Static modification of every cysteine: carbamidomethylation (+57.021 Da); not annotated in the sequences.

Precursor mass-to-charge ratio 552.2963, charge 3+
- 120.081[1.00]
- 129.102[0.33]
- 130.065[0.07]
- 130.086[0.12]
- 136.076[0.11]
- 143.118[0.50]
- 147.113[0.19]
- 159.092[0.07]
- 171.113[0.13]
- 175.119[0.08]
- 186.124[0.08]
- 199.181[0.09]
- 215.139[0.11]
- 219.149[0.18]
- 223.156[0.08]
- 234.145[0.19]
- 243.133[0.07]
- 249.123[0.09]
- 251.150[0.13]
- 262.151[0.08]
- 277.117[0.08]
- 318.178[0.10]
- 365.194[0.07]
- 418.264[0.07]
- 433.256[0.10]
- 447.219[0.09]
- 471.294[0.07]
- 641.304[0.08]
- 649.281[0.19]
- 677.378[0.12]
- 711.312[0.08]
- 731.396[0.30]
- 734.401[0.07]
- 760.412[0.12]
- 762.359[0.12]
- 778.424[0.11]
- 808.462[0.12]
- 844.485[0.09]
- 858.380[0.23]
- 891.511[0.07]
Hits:
  GLFEGGIHLPTDALSK 0.99
Precursor mass error: -3.3 ppm; Matched intensity: 60%; Organism: Glycine max; Measured neutral mass: 1653.867 Da
Annotation: 120.08 [imm. F], 129.10 [y(1)-H2O], 130.09 [y(1)-NH3], 143.12 [a(2)], 147.11 [y(1)], 171.11 [b(2)], 223.16 [int(IH-CO)], 234.15 [y(2)], 249.12 [int(FE-CO)], 251.15 [int(IH)], 277.12 [int(FE)], 318.18 [b(3)], 365.19 [int(GGIH)], 418.26 [y(4)], 447.22 [b(4)], 731.40 [y(7)], 844.49 [y(8)]

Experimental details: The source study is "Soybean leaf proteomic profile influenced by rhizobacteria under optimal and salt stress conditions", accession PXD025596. The sample material stems from Glycine max. Sample conditions: material: leaf; setting: growth chamber, vermiculite; time: 28 days after planting. Protease for the digest: trypsin. Instrument for these spectra: Q Exactive HF.